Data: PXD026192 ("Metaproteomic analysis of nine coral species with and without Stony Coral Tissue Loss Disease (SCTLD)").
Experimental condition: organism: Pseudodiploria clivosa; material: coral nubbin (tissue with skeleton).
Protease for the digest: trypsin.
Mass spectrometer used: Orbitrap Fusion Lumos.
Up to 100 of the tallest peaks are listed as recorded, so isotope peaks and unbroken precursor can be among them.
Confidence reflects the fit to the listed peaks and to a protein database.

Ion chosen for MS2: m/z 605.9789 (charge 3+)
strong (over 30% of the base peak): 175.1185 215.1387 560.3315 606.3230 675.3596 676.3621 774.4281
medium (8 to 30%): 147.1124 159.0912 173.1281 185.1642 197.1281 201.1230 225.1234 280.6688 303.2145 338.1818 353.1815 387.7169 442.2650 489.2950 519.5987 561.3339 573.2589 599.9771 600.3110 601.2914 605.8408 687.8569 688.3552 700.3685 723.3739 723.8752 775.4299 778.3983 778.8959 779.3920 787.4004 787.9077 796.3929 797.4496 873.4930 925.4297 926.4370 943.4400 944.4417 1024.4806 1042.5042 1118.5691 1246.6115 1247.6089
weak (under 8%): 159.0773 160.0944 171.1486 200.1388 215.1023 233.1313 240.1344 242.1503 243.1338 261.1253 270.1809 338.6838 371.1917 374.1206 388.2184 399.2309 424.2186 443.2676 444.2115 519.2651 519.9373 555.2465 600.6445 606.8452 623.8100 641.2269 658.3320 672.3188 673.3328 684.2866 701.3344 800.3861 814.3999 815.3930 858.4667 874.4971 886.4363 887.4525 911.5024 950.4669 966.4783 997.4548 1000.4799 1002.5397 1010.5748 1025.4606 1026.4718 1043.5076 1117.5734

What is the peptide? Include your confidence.
EIQAKEDEVVDAWKR
Est. probability: 0.99
Runners-up: none

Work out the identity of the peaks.
159.0912: immonium W | 160.0944: immonium W 13C | 175.1185: y(1) | 200.1388: AK internal | 215.1023: VD internal | 215.1387: a(2) | 225.1234: b(2)-H2O | 242.1503: IQ internal | 243.1338: b(2) | 280.6688: y(4)++ | 303.2145: y(2) | 338.1818: y(5)++ | 338.6838: y(5)++ 13C | 353.1815: b(3)-H2O | 371.1917: b(3) | 374.1206: EDE internal | 387.7169: y(6)++ | 388.2184: y(6)++ 13C | 424.2186: b(4)-H2O | 444.2115: AKED internal | 489.2950: y(3) | 560.3315: y(4) | 561.3339: y(4) 13C | 599.9771: parent-H2O+++ | 600.3110: parent-NH3+++ | 600.6445: parent-NH3+++ 13C | 623.8100: y(10)++ | 658.3320: y(5)-NH3 | 675.3596: y(5) | 676.3621: y(5) 13C | 687.8569: y(11)++ | 688.3552: y(11)++ 13C | 723.3739: y(12)++ | 723.8752: y(12)++ 13C | 774.4281: y(6) | 775.4299: y(6) 13C | 778.3983: y(13)-H2O++ | 778.8959: y(13)-NH3++ | 779.3920: y(13)-NH3++ 13C | 787.4004: y(13)++ | 787.9077: y(13)++ 13C | 796.3929: b(7)-H2O | 814.3999: b(7) | 873.4930: y(7) | 874.4971: y(7) 13C | 925.4297: b(8)-H2O | 926.4370: b(8)-H2O 13C | 943.4400: b(8) | 944.4417: b(8) 13C | 1002.5397: y(8) | 1024.4806: b(9)-H2O | 1042.5042: b(9) | 1043.5076: b(9) 13C | 1117.5734: y(9) | 1118.5691: y(9) 13C | 1246.6115: y(10) | 1247.6089: y(10) 13C

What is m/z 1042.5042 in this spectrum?
The ion observed at m/z 1042.5042 is b(9). It represents the first 9 residues (EIQAKEDEV), charge 1+.